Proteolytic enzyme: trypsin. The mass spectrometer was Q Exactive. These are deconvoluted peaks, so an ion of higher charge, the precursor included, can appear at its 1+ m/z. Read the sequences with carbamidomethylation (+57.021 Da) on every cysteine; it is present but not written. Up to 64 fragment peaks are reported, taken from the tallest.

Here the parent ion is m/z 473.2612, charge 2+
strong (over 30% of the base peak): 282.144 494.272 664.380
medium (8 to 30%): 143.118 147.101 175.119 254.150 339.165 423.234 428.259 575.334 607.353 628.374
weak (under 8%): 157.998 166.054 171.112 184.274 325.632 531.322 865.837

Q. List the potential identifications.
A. (pyro)-QAVGLATFR
Posterior probability: 99%
Next best: none in contention

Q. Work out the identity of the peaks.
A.
m/z 143.12: int AV-CO
m/z 171.11: int AV
m/z 175.12: y1
m/z 254.15: a3
m/z 282.14: b3
m/z 339.17: b4
m/z 423.23: y3
m/z 494.27: y4
m/z 607.35: y5
m/z 664.38: y6

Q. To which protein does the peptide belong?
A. Proteasome subunit beta (pbs-1, Q966I8), residues 184 to 192.

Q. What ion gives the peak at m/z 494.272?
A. Ion y4 is the peak at m/z 494.272: the last 4 residues (ATFR), charge 1+.

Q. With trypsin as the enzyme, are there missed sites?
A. None.

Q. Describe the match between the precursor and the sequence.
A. Calculated m/z 473.2613 implies an error of -0.1 ppm.